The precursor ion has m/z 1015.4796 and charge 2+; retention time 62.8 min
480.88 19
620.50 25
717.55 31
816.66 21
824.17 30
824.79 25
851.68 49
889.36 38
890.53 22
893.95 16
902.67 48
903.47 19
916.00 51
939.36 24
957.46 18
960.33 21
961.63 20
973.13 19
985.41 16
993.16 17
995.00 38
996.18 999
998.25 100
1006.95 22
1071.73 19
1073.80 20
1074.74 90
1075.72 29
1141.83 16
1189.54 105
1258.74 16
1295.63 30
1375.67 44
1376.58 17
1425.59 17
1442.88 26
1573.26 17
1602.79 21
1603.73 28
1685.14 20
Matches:
* TVNLNLWDTAGQEEYDR(+6): secure, 99%
Modifications: a heavy SILAC label on R17
Calculated mass: 2028.9484 Da
Precursor error: -1.9 ppm
Backbone bonds with an ion: 7 of 16
Source protein: Rho-related GTP-binding protein RhoG (Rhog, P84096)
Protein's organism: Mus musculus
Observed mass: 2028.945 Da
Residues whose order the peaks leave open: T1-L4, N5-L6, T9-A10, G11-Q12, E14-R17
Ions assigned:
1189.54: y10
1074.74: y9
902.67: y7
1375.67: y11
717.55: y5
1295.63: b12-H2O
1075.72: y9 isotope
1442.88: b13
824.79: b7-NH3
1602.79: y13
1376.58: y11 isotope

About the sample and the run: This sample is of Mus musculus origin. Recorded for this sample: strain: TtT/GF; material: cultured cells; silac mix: vehicle (light) and TGFβ (heavy); fraction: fraction 2. Enzyme used for proteolysis: trypsin. Instrument = LTQ Orbitrap. Fragments were measured at unit resolution, so match them within 0.5 m/z.